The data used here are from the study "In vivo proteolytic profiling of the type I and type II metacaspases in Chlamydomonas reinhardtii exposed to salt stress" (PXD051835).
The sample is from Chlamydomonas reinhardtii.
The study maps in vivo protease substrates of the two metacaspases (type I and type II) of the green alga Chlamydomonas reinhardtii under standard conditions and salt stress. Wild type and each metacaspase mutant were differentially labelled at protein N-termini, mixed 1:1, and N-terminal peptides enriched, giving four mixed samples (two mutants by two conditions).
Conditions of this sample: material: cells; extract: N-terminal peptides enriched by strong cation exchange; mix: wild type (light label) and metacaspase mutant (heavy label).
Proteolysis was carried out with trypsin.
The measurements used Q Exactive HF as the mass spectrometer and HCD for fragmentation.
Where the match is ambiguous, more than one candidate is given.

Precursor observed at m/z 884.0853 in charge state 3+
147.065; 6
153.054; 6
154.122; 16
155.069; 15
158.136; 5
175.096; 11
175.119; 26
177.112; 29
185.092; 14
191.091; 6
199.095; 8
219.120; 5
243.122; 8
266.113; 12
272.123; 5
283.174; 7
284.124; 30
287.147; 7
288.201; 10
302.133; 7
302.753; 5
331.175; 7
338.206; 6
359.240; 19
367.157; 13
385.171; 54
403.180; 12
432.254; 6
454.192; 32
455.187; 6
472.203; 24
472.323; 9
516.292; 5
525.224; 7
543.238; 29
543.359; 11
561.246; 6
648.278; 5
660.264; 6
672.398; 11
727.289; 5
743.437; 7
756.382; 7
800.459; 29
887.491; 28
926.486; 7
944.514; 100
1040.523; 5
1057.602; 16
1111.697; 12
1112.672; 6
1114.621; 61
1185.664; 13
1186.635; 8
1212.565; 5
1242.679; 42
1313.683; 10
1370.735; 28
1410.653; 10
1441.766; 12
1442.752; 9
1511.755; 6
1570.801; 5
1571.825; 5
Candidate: (+42.01)-ASTTSASGSGSGSEAGAGAGLGSGAEALALR
Reliability: very strong
Modified residues: acetylation on the N-terminus
Precursor error: -5.2 ppm
Cleavages seen: 21 of 30
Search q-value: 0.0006
Protein match: SnoaL-like domain-containing protein (CHLRE_09g408750v5, A0A2K3DFF4)
Protein positions: 2-32
Species: Chlamydomonas reinhardtii
Measured neutral mass: 2649.234 Da
Order not shown by the fragments: A1-T3, S5-A6, G8-S13, G16-A17
Assigned peaks: 944.514 is y10, 1114.621 is y12, 385.171 is b4-H2O, 1242.679 is y14, 284.124 is b3-H2O, 543.238 is b6-H2O, 800.459 is y8, 887.491 is y9, 1370.735 is y16, 175.119 is y1, 472.203 is b5-H2O, 359.240 is y3, 1057.602 is y11, 1185.664 is y13, 403.180 is b4, 1441.766 is y17, 543.359 is y5, 672.398 is y6, 288.201 is y2, 472.323 is y4, 302.133 is b3, 743.437 is y7, 561.246 is b6, 272.123 is int(AEA), 648.278 is b7, 1570.801 is y18